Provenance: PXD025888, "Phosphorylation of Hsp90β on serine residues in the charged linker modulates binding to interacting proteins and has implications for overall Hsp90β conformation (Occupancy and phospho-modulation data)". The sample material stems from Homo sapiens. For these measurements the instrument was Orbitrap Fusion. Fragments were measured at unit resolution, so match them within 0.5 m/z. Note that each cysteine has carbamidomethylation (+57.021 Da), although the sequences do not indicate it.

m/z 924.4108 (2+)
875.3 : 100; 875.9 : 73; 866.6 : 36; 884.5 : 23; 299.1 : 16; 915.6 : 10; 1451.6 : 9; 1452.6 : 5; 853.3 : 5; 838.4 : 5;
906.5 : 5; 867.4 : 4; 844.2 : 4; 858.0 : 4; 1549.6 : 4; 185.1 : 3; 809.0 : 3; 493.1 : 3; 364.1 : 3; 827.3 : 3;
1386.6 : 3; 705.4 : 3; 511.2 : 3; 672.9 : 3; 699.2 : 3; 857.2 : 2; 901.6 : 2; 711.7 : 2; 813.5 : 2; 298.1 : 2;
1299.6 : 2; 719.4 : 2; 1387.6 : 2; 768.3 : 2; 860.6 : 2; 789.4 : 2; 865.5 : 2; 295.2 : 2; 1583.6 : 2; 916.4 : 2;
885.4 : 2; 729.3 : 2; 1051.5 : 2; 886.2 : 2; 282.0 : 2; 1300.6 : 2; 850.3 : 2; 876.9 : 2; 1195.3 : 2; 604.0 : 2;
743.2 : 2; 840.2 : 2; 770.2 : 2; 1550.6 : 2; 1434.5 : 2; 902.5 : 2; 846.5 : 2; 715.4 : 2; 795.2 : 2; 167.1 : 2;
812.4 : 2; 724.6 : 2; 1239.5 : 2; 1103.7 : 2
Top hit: R[Label:13C(6)15N(4)]QS[Phospho]SGSATNVASTPDNR[Label:13C(6)15N(4)] (confidence 0.80); alternatively R[Label:13C(6)15N(4)]QSS[Phospho]GSATNVASTPDNR[Label:13C(6)15N(4)] (confidence 0.10)
Peak assignments (first sequence): 167.1 is y1-H2O; 185.1 is y1; 295.2 is b2; 299.1 is y2; 364.1 is b3-H3PO4; 493.1 is y4-H2O; 511.2 is y4; 699.2 is y6; 768.3 is y15-H2O^2; 865.5 is b8; 875.3 is precursor-H3PO4^2; 915.6 is precursor-H2O^2; 1051.5 is b11-H3PO4; 1239.5 is b13-H3PO4; 1299.6 is y13; 1300.6 is y13+i; 1386.6 is y14; 1387.6 is y14+i; 1434.5 is b14; 1451.6 is b15-H3PO4; 1452.6 is b15-H3PO4+i; 1549.6 is b15; 1550.6 is b15+i; 1583.6 is y16-H3PO4